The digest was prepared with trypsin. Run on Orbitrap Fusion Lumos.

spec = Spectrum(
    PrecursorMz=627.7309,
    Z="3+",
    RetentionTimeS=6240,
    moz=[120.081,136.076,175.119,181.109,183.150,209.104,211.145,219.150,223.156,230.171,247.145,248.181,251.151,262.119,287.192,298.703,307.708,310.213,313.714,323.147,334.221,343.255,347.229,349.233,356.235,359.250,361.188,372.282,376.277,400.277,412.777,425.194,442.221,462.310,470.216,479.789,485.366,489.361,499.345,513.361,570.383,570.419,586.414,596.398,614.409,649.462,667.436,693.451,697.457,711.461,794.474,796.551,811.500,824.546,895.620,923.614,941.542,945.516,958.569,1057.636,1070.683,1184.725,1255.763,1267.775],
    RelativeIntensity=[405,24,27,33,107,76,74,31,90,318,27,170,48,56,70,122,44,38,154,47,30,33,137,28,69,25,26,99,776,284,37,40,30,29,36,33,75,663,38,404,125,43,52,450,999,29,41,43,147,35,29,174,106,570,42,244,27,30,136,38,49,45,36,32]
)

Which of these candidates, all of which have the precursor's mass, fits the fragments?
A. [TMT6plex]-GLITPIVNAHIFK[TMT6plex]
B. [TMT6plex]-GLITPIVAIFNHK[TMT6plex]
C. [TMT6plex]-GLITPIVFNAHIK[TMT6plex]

It's C: [TMT6plex]-GLITPIVFNAHIK[TMT6plex].

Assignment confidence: 99%
Annotated peaks:
- Imm-F, 120.081
- int(AH-CO), 181.109
- int(PI-CO), 183.150
- int(AH), 209.104
- int(PI), 211.145
- int(VF-CO), 219.150
- int(HI-CO), 223.156
- cleaved tag, 230.171
- int(VF), 247.145
- int(HI), 251.151
- int(FN), 262.119
- b1, 287.192
- int(PIV), 310.213
- y3^2, 313.714
- int(NAH), 323.147
- y4^2, 349.233
- y1-NH3, 359.250
- int(VFN), 361.188
- a2, 372.282
- y1, 376.277
- b2, 400.277
- int(FNAH), 470.216
- y6^2, 479.789
- a3, 485.366
- y2, 489.361
- b3, 513.361
- a4, 586.414
- b4-H2O, 596.398
- b4, 614.409
- b5-H2O, 693.451
- y4, 697.457
- b5, 711.461
- y5-NH3, 794.474
- a6, 796.551
- y5, 811.500
- b6, 824.546
- a7, 895.620
- b7, 923.614
- y6-NH3, 941.542
- y6, 958.569
- y7, 1057.636
- b8, 1070.683
- b9, 1184.725
- b10, 1255.763
- y9, 1267.775